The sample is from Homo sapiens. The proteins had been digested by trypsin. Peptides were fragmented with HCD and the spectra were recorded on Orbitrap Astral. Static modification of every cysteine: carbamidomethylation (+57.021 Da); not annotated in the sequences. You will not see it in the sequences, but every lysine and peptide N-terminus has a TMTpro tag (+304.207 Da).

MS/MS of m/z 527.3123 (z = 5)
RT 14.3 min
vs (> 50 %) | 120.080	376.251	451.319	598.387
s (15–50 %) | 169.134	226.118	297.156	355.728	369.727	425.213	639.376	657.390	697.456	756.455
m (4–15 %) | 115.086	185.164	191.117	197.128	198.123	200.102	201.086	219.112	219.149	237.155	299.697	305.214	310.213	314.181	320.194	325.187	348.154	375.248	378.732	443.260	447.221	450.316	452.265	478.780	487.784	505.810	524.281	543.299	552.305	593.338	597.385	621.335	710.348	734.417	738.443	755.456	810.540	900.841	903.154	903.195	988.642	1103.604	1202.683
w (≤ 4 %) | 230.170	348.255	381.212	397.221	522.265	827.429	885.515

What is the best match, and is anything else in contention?
APPSVFAEVPQAQPVLVFK, probability 0.99

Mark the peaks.
451.319: y1
598.387: y2
299.697: y2^2+
697.456: y3
810.540: y4
452.265: y18^5+
376.251: b1
657.390: b4
756.455: b5
1103.604: b8
639.376: b4-18
738.443: b5-18
885.515: b6-18
348.255: a1
169.134: VP-28 internal
191.117: FA-28 internal
197.128: VP internal
198.123: PQ-28 internal
200.102: QA internal
201.086: AE internal
219.112: FA internal
226.118: PQ internal
297.156: PQA internal
310.213: PVL internal
325.187: VPQ internal
348.154: FAE internal
381.212: PPSV internal
425.213: PQAQ internal
447.221: VFAE internal
522.265: PQAQP internal
621.335: PQAQPV internal
120.080: imm F
305.214: whole tag